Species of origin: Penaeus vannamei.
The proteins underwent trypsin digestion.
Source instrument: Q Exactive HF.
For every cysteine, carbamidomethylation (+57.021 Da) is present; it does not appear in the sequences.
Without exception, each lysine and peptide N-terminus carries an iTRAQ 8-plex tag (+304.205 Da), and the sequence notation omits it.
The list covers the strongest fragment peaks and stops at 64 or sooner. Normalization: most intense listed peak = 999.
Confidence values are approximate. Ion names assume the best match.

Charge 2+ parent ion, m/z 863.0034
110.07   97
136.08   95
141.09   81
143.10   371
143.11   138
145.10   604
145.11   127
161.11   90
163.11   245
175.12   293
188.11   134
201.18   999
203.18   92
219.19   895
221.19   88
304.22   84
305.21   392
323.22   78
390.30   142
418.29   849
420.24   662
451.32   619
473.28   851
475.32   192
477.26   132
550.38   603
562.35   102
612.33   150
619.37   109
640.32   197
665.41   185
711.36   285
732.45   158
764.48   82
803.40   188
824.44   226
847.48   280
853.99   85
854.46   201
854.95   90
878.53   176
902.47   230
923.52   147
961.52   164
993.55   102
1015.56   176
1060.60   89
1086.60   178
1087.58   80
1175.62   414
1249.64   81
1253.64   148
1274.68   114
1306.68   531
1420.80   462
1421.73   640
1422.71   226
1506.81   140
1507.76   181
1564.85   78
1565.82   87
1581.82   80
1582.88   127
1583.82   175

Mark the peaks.
451.32 → y1
550.38 → y2
665.41 → y3
764.48 → y4
878.53 → y5
993.55 → y6
418.29 → b1
475.32 → b2
562.35 → b3
619.37 → b4
732.45 → b5
847.48 → b6
961.52 → b7
1060.60 → b8
1175.62 → b9
1274.68 → b10
390.30 → a1
853.99 → precursor-H2O^2+
305.21 → cleaved tag

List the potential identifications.
IGSGIDNVDVK
Posterior probability: 99%
Alternatives: -
Probably mixed in: DGYAIVSQDGAGIR [z=2] - y1 175.12, y5 473.28, b2 477.26, b3 640.32, b4 711.36, y8 803.40, b5 824.44, y9 902.47, b6 923.52, y12 1249.64, b9 1253.64, y13 1306.68